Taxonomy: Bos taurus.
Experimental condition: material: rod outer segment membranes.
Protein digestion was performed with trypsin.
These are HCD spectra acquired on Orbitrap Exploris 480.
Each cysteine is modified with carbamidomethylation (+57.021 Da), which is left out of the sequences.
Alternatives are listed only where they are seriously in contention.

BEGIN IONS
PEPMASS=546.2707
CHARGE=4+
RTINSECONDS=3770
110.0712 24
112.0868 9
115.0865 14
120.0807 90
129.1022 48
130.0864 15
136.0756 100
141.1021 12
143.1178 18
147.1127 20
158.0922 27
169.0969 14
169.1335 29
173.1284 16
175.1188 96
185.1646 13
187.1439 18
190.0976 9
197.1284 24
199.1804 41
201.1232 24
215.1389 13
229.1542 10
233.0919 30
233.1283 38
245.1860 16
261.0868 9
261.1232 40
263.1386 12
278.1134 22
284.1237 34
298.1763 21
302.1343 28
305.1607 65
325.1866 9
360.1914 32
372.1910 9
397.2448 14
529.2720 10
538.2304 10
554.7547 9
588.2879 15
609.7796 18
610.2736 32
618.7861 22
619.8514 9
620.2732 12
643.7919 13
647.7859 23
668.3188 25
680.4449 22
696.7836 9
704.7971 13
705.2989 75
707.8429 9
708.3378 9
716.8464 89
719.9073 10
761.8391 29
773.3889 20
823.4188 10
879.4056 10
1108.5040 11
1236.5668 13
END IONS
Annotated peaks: y1 = 147.1127; y9 = 1108.5040; y9(2+) = 554.7547; y10 = 1236.5668; y10(2+) = 618.7861; y11(2+) = 668.3188; y12(2+) = 716.8464; y13(2+) = 773.3889; b2 = 278.1134; b4 = 538.2304; y1-18 = 129.1022; y1-17 = 130.0864; y10-18(2+) = 609.7796; y10-17(2+) = 610.2736; y12-18(2+) = 707.8429; y12-17(2+) = 708.3378; b2-17 = 261.0868; b5-17 = 620.2732; PVQ internal = 325.1866; PYV internal = 360.1914; KRDE internal = 529.2720; imm R-17 = 112.0868; imm Y = 136.0756
Peptide: YNPYVLPVQCTGKRDEDK - probable, 90%
Modified residues: only the fixed ones
Elemental formula: C95H148N26O31S
Calculated mass: 2181.0525 Da
Explained intensity: 35%
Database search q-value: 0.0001
From protein: Sodium/potassium-transporting ATPase subunit beta (ATP1B1, G3MWR4)
Location: 204-221
Residues whose order the peaks leave open: Y1-N2, P3-Y4, C10-D17